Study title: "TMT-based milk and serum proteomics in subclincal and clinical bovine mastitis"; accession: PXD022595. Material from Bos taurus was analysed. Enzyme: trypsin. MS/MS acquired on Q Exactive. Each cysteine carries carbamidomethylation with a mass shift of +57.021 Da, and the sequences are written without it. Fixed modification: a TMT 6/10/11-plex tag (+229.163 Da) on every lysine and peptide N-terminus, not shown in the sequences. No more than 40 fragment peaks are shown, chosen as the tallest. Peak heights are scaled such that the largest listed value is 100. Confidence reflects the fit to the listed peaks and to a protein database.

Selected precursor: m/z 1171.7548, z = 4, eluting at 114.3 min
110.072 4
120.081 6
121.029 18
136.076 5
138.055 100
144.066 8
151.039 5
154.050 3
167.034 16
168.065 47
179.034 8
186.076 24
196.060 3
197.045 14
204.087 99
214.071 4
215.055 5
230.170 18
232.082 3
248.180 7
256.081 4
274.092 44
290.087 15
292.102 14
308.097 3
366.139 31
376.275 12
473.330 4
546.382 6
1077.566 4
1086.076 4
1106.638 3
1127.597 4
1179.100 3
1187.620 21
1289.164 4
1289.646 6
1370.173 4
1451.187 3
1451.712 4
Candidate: SNYELN[Glycan:HexNAc4Hex5NeuAc2NeuGc1]DTLSQMGIK isolated at M+1
Match probability: 0.90
Mods: an N-glycan of composition HexNAc4Hex5NeuAc2NeuGc1 on N6
Chemical formula: C183[13C]8H310N28[15N]2O101S
Matched intensity: 79%
Neutral mass: 4682.990 Da (M+1 peak)
Residues whose order the peaks leave open: S1-D7, T8-M12, G13-I14
Peak labels:
immonium Y: 136.08
HexNAc fragment: 138.06
HexNAc fragment: 144.07
HexNAc-2H2O: 168.07
HexNAc-H2O: 186.08
HexNAc: 204.09
cleaved tag: 230.17
NeuAc-H2O: 274.09
NeuGc-H2O: 290.09
NeuAc: 292.10
NeuGc: 308.10
HexHexNAc: 366.14
y1: 376.28
y3: 546.38
Y0^2: 1086.08
y8: 1106.64
Y1^2: 1187.62
Y2^2: 1289.16
Y3^2: 1370.17
Y4^2: 1451.19